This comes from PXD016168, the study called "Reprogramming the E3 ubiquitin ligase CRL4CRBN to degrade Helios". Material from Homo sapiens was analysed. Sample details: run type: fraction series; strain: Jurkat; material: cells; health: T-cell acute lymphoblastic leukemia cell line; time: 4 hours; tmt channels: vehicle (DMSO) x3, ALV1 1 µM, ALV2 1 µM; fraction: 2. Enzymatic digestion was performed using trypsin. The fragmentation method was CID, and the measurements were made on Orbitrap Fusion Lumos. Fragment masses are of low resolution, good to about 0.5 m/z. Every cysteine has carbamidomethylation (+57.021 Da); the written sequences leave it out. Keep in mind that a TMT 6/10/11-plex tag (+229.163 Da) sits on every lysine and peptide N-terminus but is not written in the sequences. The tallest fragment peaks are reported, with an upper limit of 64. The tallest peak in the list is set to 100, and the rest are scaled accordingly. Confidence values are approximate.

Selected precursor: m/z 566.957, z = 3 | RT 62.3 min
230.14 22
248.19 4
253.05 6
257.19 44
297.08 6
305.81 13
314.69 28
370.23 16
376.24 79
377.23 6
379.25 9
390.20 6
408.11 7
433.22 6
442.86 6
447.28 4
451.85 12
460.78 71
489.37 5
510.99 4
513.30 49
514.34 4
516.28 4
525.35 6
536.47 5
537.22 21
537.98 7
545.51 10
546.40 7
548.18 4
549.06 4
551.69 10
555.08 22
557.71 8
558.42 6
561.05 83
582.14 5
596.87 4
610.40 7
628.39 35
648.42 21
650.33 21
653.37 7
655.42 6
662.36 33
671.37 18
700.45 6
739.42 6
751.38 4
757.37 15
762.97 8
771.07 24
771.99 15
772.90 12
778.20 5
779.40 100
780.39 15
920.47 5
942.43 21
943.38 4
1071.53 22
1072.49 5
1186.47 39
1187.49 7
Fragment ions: [(376.24, "y1"), (513.30, "y2"), (257.19, "y2^2"), (628.39, "y3"), (314.69, "y3^2"), (757.37, "y4"), (379.25, "y4^2"), (920.47, "y5"), (460.78, "y5^2"), (525.35, "y6^2"), (655.42, "y8^2"), (390.20, "b1"), (537.22, "b2"), (650.33, "b3"), (779.40, "b4"), (942.43, "b5"), (1071.53, "b6"), (536.47, "b6^2"), (1186.47, "b7"), (662.36, "b8^2"), (610.40, "y3-18"), (370.23, "y4-18^2"), (451.85, "y5-18^2"), (516.28, "y6-18^2"), (653.37, "b8-18^2"), (561.05, "parent-18^3"), (377.23, "y1+i"), (514.34, "y2+i"), (780.39, "b4+i"), (943.38, "b5+i"), (1072.49, "b6+i"), (1187.49, "b7+i")]
Peptide candidates:
1) CFLEYEDHK [0.99]
Modifications: only the fixed ones; Calculated mass: 1697.8489 Da; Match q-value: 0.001; Neutral mass: 1697.849 Da